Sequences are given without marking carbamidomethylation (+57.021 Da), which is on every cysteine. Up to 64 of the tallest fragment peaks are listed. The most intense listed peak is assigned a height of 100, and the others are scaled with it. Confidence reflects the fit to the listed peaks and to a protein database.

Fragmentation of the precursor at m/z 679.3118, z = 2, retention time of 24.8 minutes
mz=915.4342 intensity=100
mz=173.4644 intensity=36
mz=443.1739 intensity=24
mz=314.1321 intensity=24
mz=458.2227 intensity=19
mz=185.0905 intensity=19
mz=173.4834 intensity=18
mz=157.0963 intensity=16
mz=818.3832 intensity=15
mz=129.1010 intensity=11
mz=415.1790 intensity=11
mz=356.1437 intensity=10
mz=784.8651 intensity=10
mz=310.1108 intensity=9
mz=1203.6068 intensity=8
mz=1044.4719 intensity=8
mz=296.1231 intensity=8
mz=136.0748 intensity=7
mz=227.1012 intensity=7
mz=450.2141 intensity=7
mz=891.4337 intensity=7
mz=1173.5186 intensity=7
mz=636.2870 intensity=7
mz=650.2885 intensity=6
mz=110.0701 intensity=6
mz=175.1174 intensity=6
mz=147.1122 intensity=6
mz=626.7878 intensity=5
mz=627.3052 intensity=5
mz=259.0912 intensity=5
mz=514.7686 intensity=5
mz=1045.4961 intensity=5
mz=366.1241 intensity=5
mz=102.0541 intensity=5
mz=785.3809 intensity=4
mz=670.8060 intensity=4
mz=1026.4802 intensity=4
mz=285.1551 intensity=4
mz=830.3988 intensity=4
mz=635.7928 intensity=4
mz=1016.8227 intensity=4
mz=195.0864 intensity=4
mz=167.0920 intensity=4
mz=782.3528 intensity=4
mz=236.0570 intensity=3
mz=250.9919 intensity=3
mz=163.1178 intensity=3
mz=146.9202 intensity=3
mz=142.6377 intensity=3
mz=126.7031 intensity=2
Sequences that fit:
#1 SPEEPPAAESSEK: 99%
Mods: none; Calculated monoisotopic mass: 1356.6045 Da; Error: +3.3 ppm; Share of listed intensity explained: 64%; Cleavages seen: 8 of 12; Precursor neutral mass: 1356.609 Da
Fragment ions:
  102.0541 E immonium
  129.1010 y1-H2O
  147.1122 y1
  157.0963 a2
  185.0905 b2
  227.1012 internal PE
  259.0912 internal EE
  296.1231 b3-H2O
  314.1321 b3
  356.1437 internal PEE
  415.1790 a4
  443.1739 b4
  450.2141 y4
  458.2227 y9²⁺
  626.7878 y12-H2O²⁺
  635.7928 y12²⁺
  650.2885 y6
  818.3832 y8
  915.4342 y9
  1026.4802 y10-H2O
  1044.4719 y10
  1173.5186 y11

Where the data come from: The sample material stems from Labeo rohita. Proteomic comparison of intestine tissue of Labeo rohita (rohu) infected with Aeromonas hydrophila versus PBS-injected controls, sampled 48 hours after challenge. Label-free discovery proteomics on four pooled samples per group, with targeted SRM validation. Digestion was done with trypsin. Data were collected with HCD fragmentation on Orbitrap Fusion.